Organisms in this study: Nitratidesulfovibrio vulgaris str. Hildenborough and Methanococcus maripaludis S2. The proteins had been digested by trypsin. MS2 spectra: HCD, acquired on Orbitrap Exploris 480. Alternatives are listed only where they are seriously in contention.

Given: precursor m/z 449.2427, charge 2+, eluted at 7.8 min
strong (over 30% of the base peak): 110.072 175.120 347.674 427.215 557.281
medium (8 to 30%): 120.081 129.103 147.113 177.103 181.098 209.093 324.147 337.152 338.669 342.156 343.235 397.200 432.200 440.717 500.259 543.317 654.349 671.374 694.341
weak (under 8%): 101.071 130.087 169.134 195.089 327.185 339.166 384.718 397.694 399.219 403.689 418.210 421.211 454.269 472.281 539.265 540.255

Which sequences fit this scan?
#1 EPQAEPVK | 99%

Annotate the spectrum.
337.152: b3-H2O, 343.235: y3, 129.103: y1-H2O, 209.093: b2-H2O, 654.349: y6-NH3, 543.317: y5, 147.113: y1, 671.374: y6, 101.071: imm(Q), 130.087: y1-NH3, 454.269: y4-H2O, 472.281: y4, 384.718: y7²⁺, 327.185: y6-H2O²⁺

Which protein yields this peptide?
Translation initiation factor IF-2 (infB, Q72ER1, Nitratidesulfovibrio vulgaris), residues 132 to 139.

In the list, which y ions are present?
y1, y3, y4, y5, y6 and y7.

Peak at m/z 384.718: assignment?
Assignment for m/z 384.718: y7²⁺, i.e. the last 7 residues (PQAEPVK), charge 2+.

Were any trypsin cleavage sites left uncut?
No, none.